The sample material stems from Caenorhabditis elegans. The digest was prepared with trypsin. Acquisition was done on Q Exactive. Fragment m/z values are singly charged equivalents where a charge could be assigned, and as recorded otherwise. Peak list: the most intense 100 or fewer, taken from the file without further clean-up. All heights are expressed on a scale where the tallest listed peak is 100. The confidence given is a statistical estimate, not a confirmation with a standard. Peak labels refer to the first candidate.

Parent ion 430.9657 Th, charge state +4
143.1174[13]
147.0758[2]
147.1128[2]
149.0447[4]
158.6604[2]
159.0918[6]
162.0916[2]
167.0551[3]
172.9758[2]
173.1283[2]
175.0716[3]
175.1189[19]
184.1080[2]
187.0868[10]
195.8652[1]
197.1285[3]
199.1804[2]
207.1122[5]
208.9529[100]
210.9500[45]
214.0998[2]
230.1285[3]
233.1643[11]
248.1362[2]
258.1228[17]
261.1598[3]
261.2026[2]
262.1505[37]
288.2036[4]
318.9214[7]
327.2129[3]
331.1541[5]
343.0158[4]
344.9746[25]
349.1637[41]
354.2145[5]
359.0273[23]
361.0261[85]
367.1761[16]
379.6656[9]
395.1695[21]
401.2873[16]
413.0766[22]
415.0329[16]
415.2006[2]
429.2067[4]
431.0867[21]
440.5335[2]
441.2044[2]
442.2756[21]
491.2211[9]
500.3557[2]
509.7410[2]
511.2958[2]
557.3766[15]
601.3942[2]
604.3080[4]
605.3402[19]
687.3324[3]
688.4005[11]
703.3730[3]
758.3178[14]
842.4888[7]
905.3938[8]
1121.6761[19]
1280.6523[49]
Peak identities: y(1) +R 175.1189, y(2) +S 262.1505, y(4) +ND 491.2211, y(5) +L 604.3080, y(6) +V 703.3730, y(11)++ 687.3324, b(2) +LF 261.1598, b(8)++ 509.7410, a(2) 233.1643
Peptide candidates:
1. LFSFDRHDVLNDSR, probability 90%
Modifications: none | Monoisotopic mass: 1719.8329 Da | Mass error: +0.5 ppm | Bonds covered: 7 of 13 | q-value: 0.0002